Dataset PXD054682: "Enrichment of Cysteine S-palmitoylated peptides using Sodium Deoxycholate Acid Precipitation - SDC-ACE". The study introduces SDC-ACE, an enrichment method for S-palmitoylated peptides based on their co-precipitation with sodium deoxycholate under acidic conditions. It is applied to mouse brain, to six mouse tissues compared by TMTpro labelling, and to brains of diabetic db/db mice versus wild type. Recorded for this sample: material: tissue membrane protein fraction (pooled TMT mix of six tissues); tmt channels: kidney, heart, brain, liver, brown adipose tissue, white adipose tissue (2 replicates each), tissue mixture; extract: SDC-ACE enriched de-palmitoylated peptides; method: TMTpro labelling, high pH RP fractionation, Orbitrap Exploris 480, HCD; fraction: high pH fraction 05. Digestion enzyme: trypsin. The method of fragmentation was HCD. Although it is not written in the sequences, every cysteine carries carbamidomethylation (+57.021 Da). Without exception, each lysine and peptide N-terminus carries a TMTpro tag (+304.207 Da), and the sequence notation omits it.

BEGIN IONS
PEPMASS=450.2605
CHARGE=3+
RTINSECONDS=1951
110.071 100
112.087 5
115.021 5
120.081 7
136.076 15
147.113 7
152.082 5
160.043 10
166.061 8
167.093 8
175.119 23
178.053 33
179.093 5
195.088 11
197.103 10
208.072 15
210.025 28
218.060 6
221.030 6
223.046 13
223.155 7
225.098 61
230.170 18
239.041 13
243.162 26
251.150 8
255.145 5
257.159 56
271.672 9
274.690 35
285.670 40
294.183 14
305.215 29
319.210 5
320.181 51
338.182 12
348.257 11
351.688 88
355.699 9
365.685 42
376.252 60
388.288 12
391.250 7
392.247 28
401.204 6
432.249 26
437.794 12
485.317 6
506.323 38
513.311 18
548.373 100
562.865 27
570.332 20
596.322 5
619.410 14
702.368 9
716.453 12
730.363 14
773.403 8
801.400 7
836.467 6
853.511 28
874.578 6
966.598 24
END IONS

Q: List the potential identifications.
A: AHGCAPK
Confidence: 95%
Runners-up: none in contention

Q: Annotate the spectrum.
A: 548.373 (y2); 274.690 (y2^2); 619.410 (y3); 836.467 (y5); 376.252 (b1); 513.311 (b2); 257.159 (b2^2); 570.332 (b3); 285.670 (b3^2); 730.363 (b4); 365.685 (b4^2); 801.400 (b5); 401.204 (b5^2); 348.257 (a1); 485.317 (a2); 702.368 (a4); 773.403 (a5); 110.071 (immonium H); 305.215 (intact tag)

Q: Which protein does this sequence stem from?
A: Ethanolamine kinase 2 (Etnk2, A7MCT6, Mus musculus), residues 135 to 141.

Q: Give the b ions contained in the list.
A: b1, b2, b3, b4 and b5.

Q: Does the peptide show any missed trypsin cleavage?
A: Missed sites: 0.